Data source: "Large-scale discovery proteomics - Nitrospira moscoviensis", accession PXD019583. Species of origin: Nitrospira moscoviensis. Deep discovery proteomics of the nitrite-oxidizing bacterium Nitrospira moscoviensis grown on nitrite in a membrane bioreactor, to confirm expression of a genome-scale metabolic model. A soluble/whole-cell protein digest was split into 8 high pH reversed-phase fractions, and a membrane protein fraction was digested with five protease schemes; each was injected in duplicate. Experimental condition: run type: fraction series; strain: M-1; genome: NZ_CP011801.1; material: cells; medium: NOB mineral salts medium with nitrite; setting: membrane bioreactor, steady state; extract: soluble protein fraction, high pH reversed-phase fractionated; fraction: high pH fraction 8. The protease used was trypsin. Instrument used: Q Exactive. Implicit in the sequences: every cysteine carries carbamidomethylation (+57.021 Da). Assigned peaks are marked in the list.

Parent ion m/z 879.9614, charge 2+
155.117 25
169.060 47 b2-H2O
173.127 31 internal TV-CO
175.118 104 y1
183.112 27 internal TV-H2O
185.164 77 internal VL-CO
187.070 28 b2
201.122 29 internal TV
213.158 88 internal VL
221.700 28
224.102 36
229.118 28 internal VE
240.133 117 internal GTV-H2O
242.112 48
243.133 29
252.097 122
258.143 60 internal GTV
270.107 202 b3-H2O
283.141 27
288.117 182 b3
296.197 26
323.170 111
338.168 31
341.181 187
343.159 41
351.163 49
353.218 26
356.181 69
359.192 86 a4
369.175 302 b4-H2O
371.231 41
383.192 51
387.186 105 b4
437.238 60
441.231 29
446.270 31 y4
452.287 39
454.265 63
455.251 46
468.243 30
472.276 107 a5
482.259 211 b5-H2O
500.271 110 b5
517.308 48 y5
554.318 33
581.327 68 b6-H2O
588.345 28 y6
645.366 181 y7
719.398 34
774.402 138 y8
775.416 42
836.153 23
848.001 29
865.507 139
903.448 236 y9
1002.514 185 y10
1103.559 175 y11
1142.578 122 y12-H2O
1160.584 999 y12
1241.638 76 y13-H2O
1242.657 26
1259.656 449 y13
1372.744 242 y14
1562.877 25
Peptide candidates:
1. EGTVLVGTVEEGAAGTLR, probability 0.99
Theoretical neutral mass: 1757.9159 Da
Cleavages seen: 14 of 17
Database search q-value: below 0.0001
Species: Nitrospira moscoviensis
Observed mass: 1757.908 Da